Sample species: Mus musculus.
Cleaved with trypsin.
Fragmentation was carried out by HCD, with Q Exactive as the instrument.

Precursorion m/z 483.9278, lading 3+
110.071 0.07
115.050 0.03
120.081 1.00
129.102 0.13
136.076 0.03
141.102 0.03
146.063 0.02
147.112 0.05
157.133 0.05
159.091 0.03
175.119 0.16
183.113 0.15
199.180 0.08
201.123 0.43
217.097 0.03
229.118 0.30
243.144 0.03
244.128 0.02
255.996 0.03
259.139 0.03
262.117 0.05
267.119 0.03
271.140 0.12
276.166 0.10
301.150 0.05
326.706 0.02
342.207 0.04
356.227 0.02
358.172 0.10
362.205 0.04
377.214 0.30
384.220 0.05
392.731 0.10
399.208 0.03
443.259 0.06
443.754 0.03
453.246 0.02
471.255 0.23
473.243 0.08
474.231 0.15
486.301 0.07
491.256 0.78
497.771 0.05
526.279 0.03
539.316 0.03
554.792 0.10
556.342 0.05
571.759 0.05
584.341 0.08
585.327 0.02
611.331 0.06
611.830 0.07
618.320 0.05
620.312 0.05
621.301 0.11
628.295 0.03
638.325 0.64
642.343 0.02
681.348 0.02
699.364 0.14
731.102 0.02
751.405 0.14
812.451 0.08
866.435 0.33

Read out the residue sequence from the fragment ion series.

In neutral form, the 3+ precursor at m/z 483.9278 has a mass of 1448.762 Da.

y ions, from the C-terminus, starting at water plus a proton (19.018):
y1 175.119: +156.101 = R
y2 276.166: +101.047 = T
y3 377.214: +101.048 = T
y4 491.256: +114.042 = N
y5 638.325: +147.069 = F
y6 751.405: +113.080 = L/I
y7 866.435: +115.030 = D
Step from the last y ion to MH+: 583.33 = residues left unassigned

b series read N-terminus first; origin at a proton (1.007):
b2 229.118: +228.111 = perhaps D + L/I, or E + V, or M + P (order unknown)
b ion 584.341: +355.223 = residues left unassigned
b ion 699.364: +115.023 = D
b ion 812.451: +113.087 = L/I

These singly charged ions give only part of the sequence: {228.111}{355.223}DLFNTTR. I and L are not distinguished.

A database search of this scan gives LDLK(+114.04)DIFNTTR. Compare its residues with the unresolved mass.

The gap of 228.111 is LD, calculated 228.111.
The gap of 355.223 is LK(+114.04), calculated 355.222.
Its calculated mass is 1448.762 Da, and the precursor gives 1448.762.

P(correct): 99%
Peak assignments: 120.081 (Imm-F), 175.119 (y1), 201.123 (a2), 229.118 (b2), 259.139 (y2-17), 262.117 (FN internal), 276.166 (y2), 356.227 (LK(+114.04) internal), 358.172 (K(+114.04)D internal), 377.214 (y3), 471.255 (b7-18^2), 473.243 (y4-18), 474.231 (y4-17), 491.256 (y4), 554.792 (y8^2), 556.342 (a4), 584.341 (b4), 611.331 (y9^2), 611.830 (y9^2 isotope), 618.320 (K(+114.04)DIF internal), 620.312 (y5-18), 621.301 (y5-17), 638.325 (y5), 681.348 (b5-18), 699.364 (b5), 751.405 (y6), 812.451 (b6), 866.435 (y7)